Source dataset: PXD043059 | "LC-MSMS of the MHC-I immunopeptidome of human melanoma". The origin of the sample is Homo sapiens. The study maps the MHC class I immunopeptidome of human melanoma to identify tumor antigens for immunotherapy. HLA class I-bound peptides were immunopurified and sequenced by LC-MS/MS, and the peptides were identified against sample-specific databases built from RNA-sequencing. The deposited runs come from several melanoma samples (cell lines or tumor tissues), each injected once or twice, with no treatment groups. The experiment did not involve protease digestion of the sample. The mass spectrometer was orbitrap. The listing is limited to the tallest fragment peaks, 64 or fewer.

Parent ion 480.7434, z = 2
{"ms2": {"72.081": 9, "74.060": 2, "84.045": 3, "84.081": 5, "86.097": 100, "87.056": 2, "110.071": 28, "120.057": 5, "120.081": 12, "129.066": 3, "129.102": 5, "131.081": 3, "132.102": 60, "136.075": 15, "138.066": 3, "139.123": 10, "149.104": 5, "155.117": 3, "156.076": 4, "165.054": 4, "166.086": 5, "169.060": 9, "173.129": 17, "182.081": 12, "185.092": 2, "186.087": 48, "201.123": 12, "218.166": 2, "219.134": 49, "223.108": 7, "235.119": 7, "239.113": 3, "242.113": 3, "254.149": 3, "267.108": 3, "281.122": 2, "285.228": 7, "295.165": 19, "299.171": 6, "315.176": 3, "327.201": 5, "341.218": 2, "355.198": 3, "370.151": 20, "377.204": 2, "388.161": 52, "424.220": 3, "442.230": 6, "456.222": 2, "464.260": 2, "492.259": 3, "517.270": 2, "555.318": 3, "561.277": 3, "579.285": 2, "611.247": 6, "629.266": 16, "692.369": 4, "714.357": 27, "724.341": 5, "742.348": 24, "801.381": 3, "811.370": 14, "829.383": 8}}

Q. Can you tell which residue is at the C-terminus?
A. Leucine or isoleucine, L/I.

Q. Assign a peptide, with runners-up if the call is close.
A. SYHPSGLSL
Match confidence: 98%

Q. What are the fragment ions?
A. 86.097 is L/I immonium, 110.071 is H immonium, 132.102 is y_1, 136.075 is Y immonium, 185.092 is int(PS), 201.123 is y_2-18, 219.134 is y_2, 223.108 is a_2, 235.119 is int(HP), 242.113 is int(PSG), 355.198 is int(PSGL), 370.151 is b_3-18, 388.161 is b_3, 442.230 is int(PSGLS), 555.318 is y_6-18, 629.266 is b_6, 692.369 is y_7-18, 714.357 is a_7, 724.341 is b_7-18, 742.348 is b_7, 811.370 is b_8-18, 829.383 is b_8

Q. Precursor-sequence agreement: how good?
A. Calculated m/z 480.7429 implies an error of +1.0 ppm.